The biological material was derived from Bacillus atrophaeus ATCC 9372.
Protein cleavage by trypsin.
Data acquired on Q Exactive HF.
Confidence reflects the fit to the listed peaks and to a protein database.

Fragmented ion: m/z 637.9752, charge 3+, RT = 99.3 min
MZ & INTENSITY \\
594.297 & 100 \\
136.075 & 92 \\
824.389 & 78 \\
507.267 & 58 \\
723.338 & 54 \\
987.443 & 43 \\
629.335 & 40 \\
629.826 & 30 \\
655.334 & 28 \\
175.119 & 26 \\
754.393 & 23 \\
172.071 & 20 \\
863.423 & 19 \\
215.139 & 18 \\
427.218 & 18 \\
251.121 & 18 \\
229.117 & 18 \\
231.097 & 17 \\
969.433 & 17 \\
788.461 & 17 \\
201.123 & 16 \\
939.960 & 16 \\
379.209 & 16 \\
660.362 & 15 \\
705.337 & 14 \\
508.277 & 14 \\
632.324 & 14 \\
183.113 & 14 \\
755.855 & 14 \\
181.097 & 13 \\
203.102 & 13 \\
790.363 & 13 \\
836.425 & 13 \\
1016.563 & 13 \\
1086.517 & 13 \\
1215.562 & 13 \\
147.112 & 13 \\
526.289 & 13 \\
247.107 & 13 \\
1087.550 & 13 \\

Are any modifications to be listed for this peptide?
No reportable modification.

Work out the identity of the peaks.
y1 (175.119) | y3 (379.209) | y5 (507.267) | y6 (594.297) | y7 (723.338) | y8 (824.389) | y9 (987.443) | y10 (1086.517) | y11 (1215.562) | b2 (172.071) | y7-H2O (705.337) | y9-H2O (969.433) | int(TV-H2O) (183.113) | int(TV) (201.123) | int(TE-CO) (203.102) | int(VE) (229.117) | int(TE) (231.097) | int(PTVE) (427.218) | int(PTVEV) (526.289) | imm(Y) (136.075)

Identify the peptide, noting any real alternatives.
#1 GNPTVEVEVYTESGAFGR [confident, 99%]

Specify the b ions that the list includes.
b2.

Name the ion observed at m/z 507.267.
Peak m/z 507.267 -> y5: the last 5 residues (GAFGR), charge 1+.